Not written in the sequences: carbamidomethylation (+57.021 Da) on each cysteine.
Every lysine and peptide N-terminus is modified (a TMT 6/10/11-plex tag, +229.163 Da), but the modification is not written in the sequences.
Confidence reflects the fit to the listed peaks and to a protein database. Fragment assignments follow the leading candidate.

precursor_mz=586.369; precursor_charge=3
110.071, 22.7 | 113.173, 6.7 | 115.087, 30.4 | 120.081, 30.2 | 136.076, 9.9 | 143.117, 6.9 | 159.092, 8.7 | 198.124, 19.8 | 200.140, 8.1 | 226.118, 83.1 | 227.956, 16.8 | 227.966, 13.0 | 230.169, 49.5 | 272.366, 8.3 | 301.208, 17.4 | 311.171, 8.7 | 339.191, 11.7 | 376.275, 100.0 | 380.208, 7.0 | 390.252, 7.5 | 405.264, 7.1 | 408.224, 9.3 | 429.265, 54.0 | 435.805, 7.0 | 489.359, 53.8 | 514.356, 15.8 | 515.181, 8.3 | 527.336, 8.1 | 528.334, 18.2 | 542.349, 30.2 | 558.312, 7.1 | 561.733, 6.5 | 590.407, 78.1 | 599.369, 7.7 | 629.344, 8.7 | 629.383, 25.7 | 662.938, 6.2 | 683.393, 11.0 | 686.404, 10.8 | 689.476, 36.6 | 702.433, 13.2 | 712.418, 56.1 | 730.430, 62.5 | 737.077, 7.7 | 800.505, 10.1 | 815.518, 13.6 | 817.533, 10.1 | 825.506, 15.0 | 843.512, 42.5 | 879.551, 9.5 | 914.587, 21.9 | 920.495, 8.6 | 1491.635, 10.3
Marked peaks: {"y1": 376.275, "y2": 489.359, "y3": 590.407, "y4": 689.476, "y5": 817.533, "y6": 914.587, "b1": 301.208, "b2": 429.265, "b3": 542.349, "b4": 629.383, "b5": 730.430, "b6": 843.512, "y5-NH3": 800.505, "y9-H2O 2+": 599.369, "b5-H2O": 712.418, "b6-H2O": 825.506, "a3": 514.356, "a5": 702.433, "a6": 815.518, "internal PQ-CO": 198.124, "internal PQ": 226.118, "cleaved tag": 230.169}
Peptide: AQISTLPQVTLK
Estimated confidence: 0.99
Chemical formula: C74[13C]8H143N17[15N]2O22; Monoisotopic mass: 1756.0864 Da; Intensity explained: 71%; Neutral mass: 1756.085 Da; Residues whose order the peaks leave open: none

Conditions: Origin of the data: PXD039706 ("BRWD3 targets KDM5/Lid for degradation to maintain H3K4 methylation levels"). Species of origin: Drosophila melanogaster. Proteins were digested with trypsin. The spectra come from Orbitrap Fusion, and fragmentation was by HCD.